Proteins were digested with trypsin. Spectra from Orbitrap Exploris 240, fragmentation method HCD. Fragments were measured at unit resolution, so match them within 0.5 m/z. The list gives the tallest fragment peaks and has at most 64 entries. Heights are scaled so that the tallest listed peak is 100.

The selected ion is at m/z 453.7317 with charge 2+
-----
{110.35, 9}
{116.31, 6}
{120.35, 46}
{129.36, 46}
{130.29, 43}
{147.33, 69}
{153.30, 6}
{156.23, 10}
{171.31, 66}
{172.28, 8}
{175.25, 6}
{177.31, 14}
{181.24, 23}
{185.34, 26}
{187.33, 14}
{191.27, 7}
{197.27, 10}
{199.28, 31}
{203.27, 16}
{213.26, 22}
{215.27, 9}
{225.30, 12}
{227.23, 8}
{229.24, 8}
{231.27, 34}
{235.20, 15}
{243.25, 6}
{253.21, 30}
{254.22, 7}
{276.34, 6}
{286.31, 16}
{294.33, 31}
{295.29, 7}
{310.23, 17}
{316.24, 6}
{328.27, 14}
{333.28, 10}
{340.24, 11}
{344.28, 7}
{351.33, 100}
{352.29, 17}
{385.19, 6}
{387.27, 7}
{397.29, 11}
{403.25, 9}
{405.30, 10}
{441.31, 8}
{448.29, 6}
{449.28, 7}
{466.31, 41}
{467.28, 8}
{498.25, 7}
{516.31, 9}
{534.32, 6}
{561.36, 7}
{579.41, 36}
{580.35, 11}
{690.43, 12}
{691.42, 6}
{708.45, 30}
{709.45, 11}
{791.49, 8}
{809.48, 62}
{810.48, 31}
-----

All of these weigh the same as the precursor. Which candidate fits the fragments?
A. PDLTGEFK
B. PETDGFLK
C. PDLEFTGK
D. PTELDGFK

D, sequence PTELDGFK.

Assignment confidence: 99%
Interpreted peaks: y1 (147.33) | y2 (294.33) | y3 (351.33) | y4 (466.31) | y5 (579.41) | y6 (708.45) | y7 (809.48) | y7++ (405.30) | b2 (199.28) | b3 (328.27) | b4 (441.31) | y2-H2O (276.34) | y3-H2O (333.28) | y4-H2O (448.29) | y4-NH3 (449.28) | y5-H2O (561.36) | y6-H2O (690.43) | y7-H2O (791.49) | b2-H2O (181.24) | b3-H2O (310.23) | a2 (171.31) | Imm-F (120.35) | y3 13C (352.29) | y4 13C (467.28) | y5 13C (580.35) | y6 13C (709.45) | y7 13C (810.48)